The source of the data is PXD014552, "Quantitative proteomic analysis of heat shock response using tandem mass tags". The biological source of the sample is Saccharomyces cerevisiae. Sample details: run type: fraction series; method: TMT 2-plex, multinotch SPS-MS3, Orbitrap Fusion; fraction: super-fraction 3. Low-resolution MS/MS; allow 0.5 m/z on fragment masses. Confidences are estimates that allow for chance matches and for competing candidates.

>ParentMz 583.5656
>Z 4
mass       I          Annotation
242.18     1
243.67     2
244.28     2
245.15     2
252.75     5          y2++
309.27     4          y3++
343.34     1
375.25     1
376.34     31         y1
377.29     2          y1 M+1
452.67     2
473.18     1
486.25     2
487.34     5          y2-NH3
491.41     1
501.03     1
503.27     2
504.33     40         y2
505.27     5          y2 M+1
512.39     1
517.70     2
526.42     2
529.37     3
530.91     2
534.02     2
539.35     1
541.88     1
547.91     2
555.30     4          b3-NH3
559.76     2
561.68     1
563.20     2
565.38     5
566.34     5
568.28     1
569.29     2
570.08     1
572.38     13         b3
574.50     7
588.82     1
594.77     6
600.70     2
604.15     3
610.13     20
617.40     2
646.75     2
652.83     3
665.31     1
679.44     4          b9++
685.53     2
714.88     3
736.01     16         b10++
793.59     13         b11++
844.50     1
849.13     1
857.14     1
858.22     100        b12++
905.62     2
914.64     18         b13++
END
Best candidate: [TMT6plex]-DQVLFIHDC[Carbamidomethyl]LDELQK[TMT6plex] [99%]
Formula: C98[13C]8H169N23[15N]2O31S; Calculated monoisotopic mass: 2330.2346 Da; Explained intensity: 70%; Backbone bonds with an ion: 7 of 14; Source protein: General negative regulator of transcription subunit 5 (NOT5, Q12514); Residues: 126-140; Residues whose order the peaks leave open: D1-V3, L4-C9